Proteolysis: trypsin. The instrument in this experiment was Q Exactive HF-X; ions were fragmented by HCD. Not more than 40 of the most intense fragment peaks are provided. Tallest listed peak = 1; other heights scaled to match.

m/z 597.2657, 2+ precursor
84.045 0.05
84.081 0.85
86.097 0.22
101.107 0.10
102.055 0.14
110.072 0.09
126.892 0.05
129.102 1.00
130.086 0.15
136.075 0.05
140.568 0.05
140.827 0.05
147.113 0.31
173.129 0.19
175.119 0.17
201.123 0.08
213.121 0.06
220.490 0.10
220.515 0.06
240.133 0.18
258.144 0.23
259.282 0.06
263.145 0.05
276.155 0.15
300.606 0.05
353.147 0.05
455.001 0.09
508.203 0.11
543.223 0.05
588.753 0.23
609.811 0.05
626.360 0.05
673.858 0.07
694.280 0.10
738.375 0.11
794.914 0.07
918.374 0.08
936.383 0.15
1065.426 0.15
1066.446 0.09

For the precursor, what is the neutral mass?
M = (m/z − 1.00728) × 2 = 1192.517 Da.

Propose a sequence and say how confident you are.
KENQWCEEK, 99%

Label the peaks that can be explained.
147.113  y1
276.155  y2
508.203  y4
694.280  y5
936.383  y7
1065.426  y8
258.144  b2
918.374  b7
129.102  y1-H2O
130.086  y1-NH3
240.133  b2-H2O
101.107  a1
588.753  parent-NH3(2+)
84.045  E-H2O immonium
84.081  K-NH3 immonium
102.055  E immonium

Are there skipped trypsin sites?
After K1; 1 in total.

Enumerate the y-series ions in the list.
y1, y2, y4, y5, y7 and y8.